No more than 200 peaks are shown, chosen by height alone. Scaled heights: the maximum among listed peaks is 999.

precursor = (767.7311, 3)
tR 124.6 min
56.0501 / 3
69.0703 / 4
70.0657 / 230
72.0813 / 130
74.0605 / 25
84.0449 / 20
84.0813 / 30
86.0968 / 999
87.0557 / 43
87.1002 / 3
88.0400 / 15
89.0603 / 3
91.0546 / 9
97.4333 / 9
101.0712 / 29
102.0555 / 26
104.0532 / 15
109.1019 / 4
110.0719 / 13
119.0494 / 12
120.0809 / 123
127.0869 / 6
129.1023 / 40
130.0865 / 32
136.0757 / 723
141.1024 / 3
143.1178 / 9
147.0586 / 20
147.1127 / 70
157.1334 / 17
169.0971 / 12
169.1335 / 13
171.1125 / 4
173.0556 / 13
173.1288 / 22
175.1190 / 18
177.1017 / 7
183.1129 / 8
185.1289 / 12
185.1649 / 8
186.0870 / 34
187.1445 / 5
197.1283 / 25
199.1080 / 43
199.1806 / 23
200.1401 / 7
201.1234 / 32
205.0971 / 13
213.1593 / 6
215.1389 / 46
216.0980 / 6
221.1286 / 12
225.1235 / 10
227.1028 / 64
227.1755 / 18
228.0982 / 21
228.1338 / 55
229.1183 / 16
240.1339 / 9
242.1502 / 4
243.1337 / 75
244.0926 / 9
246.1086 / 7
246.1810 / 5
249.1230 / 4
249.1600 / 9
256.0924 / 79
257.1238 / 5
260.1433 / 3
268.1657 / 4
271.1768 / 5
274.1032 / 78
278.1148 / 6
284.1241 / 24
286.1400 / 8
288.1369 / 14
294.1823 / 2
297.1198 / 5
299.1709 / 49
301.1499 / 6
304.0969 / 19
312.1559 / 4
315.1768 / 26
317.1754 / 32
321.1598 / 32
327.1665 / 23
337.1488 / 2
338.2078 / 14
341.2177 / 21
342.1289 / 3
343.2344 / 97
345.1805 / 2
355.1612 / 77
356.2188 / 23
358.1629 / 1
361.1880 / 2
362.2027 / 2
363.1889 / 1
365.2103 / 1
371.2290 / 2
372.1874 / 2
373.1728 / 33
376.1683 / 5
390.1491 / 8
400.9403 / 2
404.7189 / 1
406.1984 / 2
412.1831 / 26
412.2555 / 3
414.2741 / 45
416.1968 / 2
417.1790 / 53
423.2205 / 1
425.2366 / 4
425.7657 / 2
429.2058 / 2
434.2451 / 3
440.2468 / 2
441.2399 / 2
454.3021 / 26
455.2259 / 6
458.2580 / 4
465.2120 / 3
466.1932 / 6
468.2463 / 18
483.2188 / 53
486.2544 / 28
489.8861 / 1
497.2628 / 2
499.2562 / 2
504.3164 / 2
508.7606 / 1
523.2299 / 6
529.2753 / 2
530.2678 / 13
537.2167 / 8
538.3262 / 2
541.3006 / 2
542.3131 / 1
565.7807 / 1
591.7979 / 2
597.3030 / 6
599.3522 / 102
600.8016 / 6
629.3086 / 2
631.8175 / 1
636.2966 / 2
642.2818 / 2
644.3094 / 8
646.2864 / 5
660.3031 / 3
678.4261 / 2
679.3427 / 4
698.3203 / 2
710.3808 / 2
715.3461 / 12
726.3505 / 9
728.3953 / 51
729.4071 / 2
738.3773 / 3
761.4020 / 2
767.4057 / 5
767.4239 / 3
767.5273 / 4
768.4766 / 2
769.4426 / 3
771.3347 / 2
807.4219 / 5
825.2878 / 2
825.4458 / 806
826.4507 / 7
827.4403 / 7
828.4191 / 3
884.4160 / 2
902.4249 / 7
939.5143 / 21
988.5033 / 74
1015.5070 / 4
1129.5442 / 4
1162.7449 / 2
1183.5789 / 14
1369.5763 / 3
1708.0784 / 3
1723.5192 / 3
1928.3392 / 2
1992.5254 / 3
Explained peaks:
70.0657  imm(P)
72.0813  imm(V)
74.0605  y1++
84.0449  imm(E-H2O)
84.0813  imm(K-NH3)
86.0968  imm(L/I)
87.0557  imm(N)
87.1002  imm(L/I) iso1
88.0400  a1
101.0712  imm(Q)
102.0555  imm(E)
129.1023  y1-H2O
130.0865  y1-NH3
136.0757  imm(Y)
141.1024  int(AP-CO)
147.1127  y1
157.1334  int(AL-CO)
169.0971  int(AP)
169.1335  int(PV-CO)
173.0556  b2
173.1288  int(TV-CO)
183.1129  int(TV-H2O)
185.1289  int(AL)
185.1649  int(VL-CO)
186.0870  int(NA)
197.1283  int(PV)
199.1080  int(PE-CO)
199.1806  int(LI-CO)
200.1401  int(IN-CO)
201.1234  int(TV)
213.1593  int(VL)
227.1028  int(PE)
227.1755  int(LI)
228.1338  int(IN)
246.1086  a3
246.1810  y2
256.0924  b3-H2O
257.1238  int(GQA)
260.1433  int(LC(+71.04)-CO)
268.1657  int(APV)
274.1032  b3
284.1241  int(PEG)
288.1369  int(LC(+71.04))
299.1709  int(INA)
304.0969  int(C(+71.04)E)
341.2177  int(LIN)
343.2344  y3
355.1612  b4-H2O
371.2290  int(GTVL)
373.1728  b4
404.7189  y8-NH3++
412.1831  int(PEGQ)
412.2555  int(LINA)
414.2741  y4
417.1790  int(LC(+71.04)E)
458.2580  a5
468.2463  b5-H2O
483.2188  int(PEGQA)
486.2544  b5
530.2678  int(LC(+71.04)EL)
599.3522  y6
660.3031  b6
710.3808  y7-H2O
728.3953  y7
771.3347  b7-H2O
825.4458  y8
826.4507  y8 iso1
884.4160  b8-H2O
902.4249  b8
988.5033  y9
1015.5070  b9
1129.5442  b10
1183.5789  b11-NH3
Proposed sequence: DGTVLC(+71.04)ELINALYPEGQAPVK [99%]
Elemental formula: C102H165N25O33S; Monoisotopic mass: 2300.1722 Da; Share of listed intensity explained: 83%; Bond coverage: 16 of 20; Protein match: Transgelin-2 (TAGLN2, P37802); Location: 58-78; Organism: Homo sapiens; Residues the ladder does not order: D1-G2, E7-L8, A11-L12, G16-Q17
Further peaks fit a co-eluting peptide: ELLLNLIEYLC(+71.04)K/2 at m/z 767.93, with b2 243.1337, y2 321.1598, b3 356.2188, y3 434.2451, y4 597.3030, y5 726.3505

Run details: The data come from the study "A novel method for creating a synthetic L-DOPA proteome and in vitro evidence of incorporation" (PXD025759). The sample material stems from Homo sapiens. The sample: strain: SH-SY5Y; material: cell lysate tryptic digest (pooled, untreated cells); treatment: none (unconverted control digest); dose: none. Proteins were cut into peptides with trypsin. The measurements were made on Q Exactive.